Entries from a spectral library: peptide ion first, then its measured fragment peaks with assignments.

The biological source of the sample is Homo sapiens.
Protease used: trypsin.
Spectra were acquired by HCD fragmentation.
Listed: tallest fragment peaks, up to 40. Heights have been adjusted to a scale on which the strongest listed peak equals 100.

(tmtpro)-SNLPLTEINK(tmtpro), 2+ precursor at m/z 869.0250
159.091	6	?
230.172	24	?
233.181	7	?
305.216	26	whole tag
388.290	14	?
392.248	25	b1
441.234	12	int. PLTE
451.322	34	y1
478.295	10	a2
488.280	8	b2-18
506.290	82	b2
554.318	6	int. PLTEI
565.364	43	y2
591.379	59	a3
619.374	100	b3
678.448	25	y3
716.430	8	b4
801.515	8	a5
807.490	17	y4
829.510	22	b5
860.516	7	prec-17^2+
889.507	5	?
908.538	26	y5
930.559	13	b6
963.555	6	?
1021.625	6	y6
1041.590	7	b7-18
1059.600	28	b7
1100.662	6	y7-18
1101.652	7	y7-17
1118.674	73	y7
1172.686	15	b8
1231.758	7	y8
1286.730	10	b9
1563.907	5	?
1574.922	7	?
1575.915	16	?
1576.914	21	?
1579.921	20	?
1581.928	23	?
Certainty: 0.99

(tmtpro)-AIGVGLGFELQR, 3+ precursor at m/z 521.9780
110.071	9	?
116.071	14	?
120.081	44	immonium F
136.075	26	?
143.118	22	int. IG-28
171.113	7	int. IG
175.119	25	y1
177.102	18	int. GF-28
185.092	8	?
196.060	25	?
205.097	12	int. GF
230.171	16	?
233.180	7	?
249.098	11	?
286.151	10	y2-17
303.177	7	y2
305.216	16	whole tag
334.139	9	int. GFE
348.258	10	a1
376.252	33	b1
416.261	22	y3
434.258	12	?
451.320	17	?
489.337	20	b2
505.295	44	?
545.304	24	y4
546.357	100	b3
576.368	11	?
604.364	85	?
617.430	11	a4
645.425	23	b4
679.431	8	?
692.369	21	y5
702.447	71	b5
717.447	45	?
749.392	83	y6
862.477	7	y7
919.498	23	y8
945.560	7	?
946.561	7	?
Certainty: 0.99